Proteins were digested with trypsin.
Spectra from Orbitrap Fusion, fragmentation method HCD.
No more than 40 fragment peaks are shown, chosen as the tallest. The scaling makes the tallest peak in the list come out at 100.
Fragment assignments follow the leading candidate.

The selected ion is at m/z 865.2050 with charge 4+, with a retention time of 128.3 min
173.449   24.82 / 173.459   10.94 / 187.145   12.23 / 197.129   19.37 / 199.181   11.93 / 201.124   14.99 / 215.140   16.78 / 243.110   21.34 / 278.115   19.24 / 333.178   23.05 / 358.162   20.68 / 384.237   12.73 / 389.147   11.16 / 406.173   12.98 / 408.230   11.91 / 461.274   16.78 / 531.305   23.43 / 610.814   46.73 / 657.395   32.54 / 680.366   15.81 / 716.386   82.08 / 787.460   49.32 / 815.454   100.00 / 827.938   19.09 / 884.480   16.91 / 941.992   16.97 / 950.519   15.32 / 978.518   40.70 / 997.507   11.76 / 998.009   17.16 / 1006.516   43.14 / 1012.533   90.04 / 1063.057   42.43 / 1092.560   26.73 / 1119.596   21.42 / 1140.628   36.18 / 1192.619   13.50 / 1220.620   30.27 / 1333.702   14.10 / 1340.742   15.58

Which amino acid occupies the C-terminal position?
It is lysine (K).

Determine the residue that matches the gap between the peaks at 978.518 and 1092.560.
The peaks are 114.042 apart, matching asparagine (N) with residue mass 114.043.

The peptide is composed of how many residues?
Residue count: 30.

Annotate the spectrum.
y3+	333.178
y4+	461.274
y6+	657.395
y9+	1012.533
y10+	1140.628
y12+	1340.742
y15++	827.938
y16++	884.480
y17++	941.992
y18++	1006.516
y19++	1063.057
y20++	1119.596
b3+	384.237
b4+	531.305
b6+	716.386
b7+	815.454
b7++	408.230
b8+	978.518
b9+	1092.560
b10+	1220.620
b10++	610.814
b11+	1333.702
y18-H2O++	997.507
y18-NH3++	998.009
a7+	787.460
a8+	950.519
a10+	1192.619
int(PV)	197.129
int(TV)	201.124
int(NQ)	243.110
int(YN)	278.115
int(IED)	358.162
int(YNQ)	406.173
int(PEEPVK)	680.366

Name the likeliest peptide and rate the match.
* RNIFGQVYNQLIEDIANETVKPEEPVKGEK | 99%

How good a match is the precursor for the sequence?
Theory gives m/z 865.2045; the error is then +0.6 ppm.

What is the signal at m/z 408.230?
The annotation at m/z 408.230 is b7++, which stands for the first 7 residues (RNIFGQV), charge 2+.

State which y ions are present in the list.
y3, y4, y6, y9, y10, y12, y15, y16, y17, y18, y19 and y20.

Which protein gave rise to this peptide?
peptidylprolyl isomerase (HMPREF0397_1431, D5RDZ6), residues 185 to 214.